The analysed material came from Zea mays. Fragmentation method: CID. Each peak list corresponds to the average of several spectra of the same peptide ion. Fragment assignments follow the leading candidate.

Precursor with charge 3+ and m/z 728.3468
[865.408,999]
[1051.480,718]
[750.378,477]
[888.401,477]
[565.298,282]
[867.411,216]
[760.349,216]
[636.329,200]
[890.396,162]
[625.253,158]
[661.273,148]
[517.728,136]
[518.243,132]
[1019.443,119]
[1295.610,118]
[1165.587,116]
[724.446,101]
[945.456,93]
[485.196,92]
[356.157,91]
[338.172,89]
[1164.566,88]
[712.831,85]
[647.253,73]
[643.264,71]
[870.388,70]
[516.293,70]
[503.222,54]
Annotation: y2 +YR 338.17, y4 +LN 565.30, y5 +A 636.33, y6 +N 750.38, y7 +D 865.41, y8 +W 1051.48, y9 +L 1164.57, y10 +M 1295.61, b4 503.22, b6 +SA 661.27, b7 +V 760.35, b8 +Q 888.40, b9 +M 1019.44, y8-NH3^2+ 517.73, b3-H2O 356.16, b4-H2O 485.20, b6-H2O 643.26, b8-H2O 870.39, y9 isotope 1165.59
Rank 1: EMLESAVQMLWDNALNYR [almost certain, 99%]
Modified residues: none
Formula: C95H147N25O30S2
Monoisotopic mass: 2182.0187 Da
Backbone bonds with an ion: 11 of 17
Order not fixed by the main ion series: E1-E4, S5-A6, L15-N16, Y17-R18